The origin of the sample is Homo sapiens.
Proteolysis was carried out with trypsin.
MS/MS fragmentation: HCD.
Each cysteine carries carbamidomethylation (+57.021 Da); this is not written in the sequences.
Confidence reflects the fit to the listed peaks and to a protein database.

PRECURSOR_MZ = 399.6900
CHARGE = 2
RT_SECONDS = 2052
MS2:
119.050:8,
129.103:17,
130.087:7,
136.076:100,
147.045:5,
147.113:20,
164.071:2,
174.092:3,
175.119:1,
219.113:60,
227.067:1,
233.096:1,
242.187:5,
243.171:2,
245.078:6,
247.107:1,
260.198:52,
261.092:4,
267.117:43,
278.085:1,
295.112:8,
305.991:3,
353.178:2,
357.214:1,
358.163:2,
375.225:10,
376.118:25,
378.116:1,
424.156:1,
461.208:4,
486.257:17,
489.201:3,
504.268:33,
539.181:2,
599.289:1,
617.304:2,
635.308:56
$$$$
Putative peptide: YMEDLK, confident
Monoisotopic mass: 797.3629 Da; Share of listed intensity explained: 82%
Peak identities: y1 at 147.113 | y2 at 260.198 | y3 at 375.225 | y4 at 504.268 | y5 at 635.308 | b2 at 295.112 | b3 at 424.156 | b4 at 539.181 | y1-H2O at 129.103 | y1-NH3 at 130.087 | y2-H2O at 242.187 | y2-NH3 at 243.171 | y3-H2O at 357.214 | y4-H2O at 486.257 | y5-H2O at 617.304 | a2 at 267.117 | ED-H2O internal at 227.067 | ME-CO internal at 233.096 | ED internal at 245.078 | ME internal at 261.092 | EDL internal at 358.163 | MED internal at 376.118 | MEDL internal at 489.201 | imm Y at 136.076